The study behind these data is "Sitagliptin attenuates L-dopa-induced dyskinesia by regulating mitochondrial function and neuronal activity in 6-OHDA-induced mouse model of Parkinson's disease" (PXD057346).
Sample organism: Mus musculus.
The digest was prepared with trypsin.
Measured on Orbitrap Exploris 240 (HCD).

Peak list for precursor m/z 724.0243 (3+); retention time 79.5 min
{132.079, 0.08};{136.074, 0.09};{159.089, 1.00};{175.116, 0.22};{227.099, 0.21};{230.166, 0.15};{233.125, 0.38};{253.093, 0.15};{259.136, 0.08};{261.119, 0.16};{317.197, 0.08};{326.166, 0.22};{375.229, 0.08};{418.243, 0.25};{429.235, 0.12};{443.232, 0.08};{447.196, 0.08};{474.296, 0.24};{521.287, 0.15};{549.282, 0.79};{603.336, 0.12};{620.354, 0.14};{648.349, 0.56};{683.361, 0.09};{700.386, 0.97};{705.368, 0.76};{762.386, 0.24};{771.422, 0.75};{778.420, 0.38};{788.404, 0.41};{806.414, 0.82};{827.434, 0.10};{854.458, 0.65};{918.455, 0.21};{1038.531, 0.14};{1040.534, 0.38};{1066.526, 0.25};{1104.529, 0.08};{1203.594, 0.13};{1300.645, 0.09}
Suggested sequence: (+229.16)-STMVGTPYWM(+15.99)APEVVTR, probability 99%
Modified residues: a TMT 6/10/11-plex tag on the N-terminus and oxidation on M10; Molecular formula: C94[13C]4H153N22[15N]O28S2; Calculated monoisotopic mass: 2169.0801 Da; Error: -13.4 ppm; Intensity explained: 94%; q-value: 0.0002; Residues whose order the peaks leave open: P7-Y8, V15-T16
Fragment matches: 175.12 y1, 375.23 y3, 474.30 y4, 603.34 y5, 700.39 y6, 771.42 y7, 918.46 y8, 1104.53 y9, 317.20 b1, 418.24 b2, 549.28 b3, 648.35 b4, 705.37 b5, 806.41 b6, 1066.53 b8, 259.14 y2-NH3, 683.36 y6-NH3, 854.46 y8-CH4SO, 1040.53 y9-CH4SO, 1203.59 y10-CH4SO, 1300.65 y11-CH4SO, 788.40 b6-H2O, 521.29 a3, 620.35 a4, 778.42 a6, 1038.53 a8, 227.10 internal-PE, 233.13 internal-PY-CO, 261.12 internal-PY, 326.17 internal-PEV, 447.20 internal-PYW, 136.07 imm Y, 159.09 imm W, 230.17 tag ion